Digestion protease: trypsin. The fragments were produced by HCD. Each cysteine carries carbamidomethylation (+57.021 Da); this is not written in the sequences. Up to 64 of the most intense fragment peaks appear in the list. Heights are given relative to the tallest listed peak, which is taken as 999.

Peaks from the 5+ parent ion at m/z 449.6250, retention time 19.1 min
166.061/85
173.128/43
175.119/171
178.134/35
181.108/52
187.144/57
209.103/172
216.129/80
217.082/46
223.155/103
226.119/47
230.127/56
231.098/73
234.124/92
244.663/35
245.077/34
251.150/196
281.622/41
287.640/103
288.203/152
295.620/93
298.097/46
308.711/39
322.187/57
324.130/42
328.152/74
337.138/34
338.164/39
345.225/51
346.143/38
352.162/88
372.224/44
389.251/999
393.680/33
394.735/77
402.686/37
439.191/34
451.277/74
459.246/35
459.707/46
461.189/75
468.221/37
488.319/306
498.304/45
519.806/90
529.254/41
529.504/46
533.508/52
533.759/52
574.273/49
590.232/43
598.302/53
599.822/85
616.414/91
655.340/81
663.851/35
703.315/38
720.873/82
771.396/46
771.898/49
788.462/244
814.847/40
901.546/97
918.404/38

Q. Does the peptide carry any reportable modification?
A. None.

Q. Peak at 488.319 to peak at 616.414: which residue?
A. Observed difference: 128.095. Matching residue: lysine (K). Residue mass: 128.095.

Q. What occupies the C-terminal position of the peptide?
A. That is arginine (R).

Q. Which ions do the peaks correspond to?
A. 175.119 = y1+, 181.108 = int. HA-CO, 209.103 = int. HA, 217.082 = int. DE-CO, 223.155 = a2+, 230.127 = b4++, 231.098 = int. ET, 244.663 = y4++, 245.077 = int. DE, 251.150 = b2+, 287.640 = b5++, 288.203 = y2+, 298.097 = int. CH, 308.711 = y5++, 322.187 = b3+, 324.130 = int. AHD, 352.162 = b6++, 372.224 = y3-NH3+, 389.251 = y3+, 393.680 = b7-H2O++, 394.735 = y7++, 402.686 = b7++, 451.277 = y8++, 459.246 = b4+, 459.707 = b8++, 461.189 = int. HAHD, 488.319 = y4+, 519.806 = y9++, 574.273 = b5+, 599.822 = y10++, 616.414 = y5+, 655.340 = y11-NH3++, 663.851 = y11++, 703.315 = b6+, 720.873 = y12++, 771.396 = y13++, 771.898 = y13++ 13C, 788.462 = y7+, 814.847 = b14++, 901.546 = y8+, 918.404 = b8+

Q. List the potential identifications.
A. LHAHDETNQCHIGDKVTIR, very high, 99%

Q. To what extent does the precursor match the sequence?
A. Calc. m/z 449.6246, error +0.9 ppm.

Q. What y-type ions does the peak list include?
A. y1, y2, y3, y4, y5, y7, y8, y9, y10, y11, y12 and y13.